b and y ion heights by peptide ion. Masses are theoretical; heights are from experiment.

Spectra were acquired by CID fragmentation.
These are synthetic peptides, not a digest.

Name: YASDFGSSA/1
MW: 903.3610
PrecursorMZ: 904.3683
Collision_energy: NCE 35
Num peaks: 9
437.167 6 b4
468.209 25 y5
583.236 12 y6
584.235 49 b5
641.257 32 b6
670.268 37 y7
728.289 76 b7
741.305 2 y8
815.321 100 b8

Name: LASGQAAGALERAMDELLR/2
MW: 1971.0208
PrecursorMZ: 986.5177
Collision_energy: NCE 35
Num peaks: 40
288.203 1 y2
401.287 11 y3
457.241 1 b5
528.278 2 b6
530.330 73 y4
566.793 1 y9++
598.823 2 b13++
599.315 2 b7
623.335 1 y10++
645.357 6 y5
656.336 2 b8
658.853 1 y11++
687.364 3 y12++
722.882 3 y13++
727.373 2 b9
758.401 4 y14++
776.397 4 y6
786.378 2 b16++
822.430 4 y15++
840.457 2 b10
842.920 2 b17++
847.434 13 y7
850.941 3 y16++
894.457 7 y17++
899.462 1 b18++
929.976 3 y18++
969.500 12 b11
1003.535 10 y8
1125.601 6 b12
1132.578 2 y9
1196.638 2 b13
1245.662 3 y10
1316.699 1 y11
1327.679 5 b14
1373.721 6 y12
1442.706 100 b15
1444.758 9 y13
1571.748 8 b16
1684.832 4 b17
1797.916 10 b18

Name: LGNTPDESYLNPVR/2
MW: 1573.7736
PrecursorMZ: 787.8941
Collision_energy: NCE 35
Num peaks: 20
285.156 3 b3
371.240 27 y3
386.203 15 b4
485.283 21 y4
595.296 15 y10++
598.367 15 y5
645.820 11 y11++
702.841 4 y12++
727.326 3 b7
731.352 4 y13++
761.430 14 y6
814.358 1 b8
848.462 16 y7
977.421 11 b9
1090.505 5 b10
1092.532 6 y9
1189.585 100 y10
1204.548 13 b11
1290.632 5 y11
1400.669 3 b13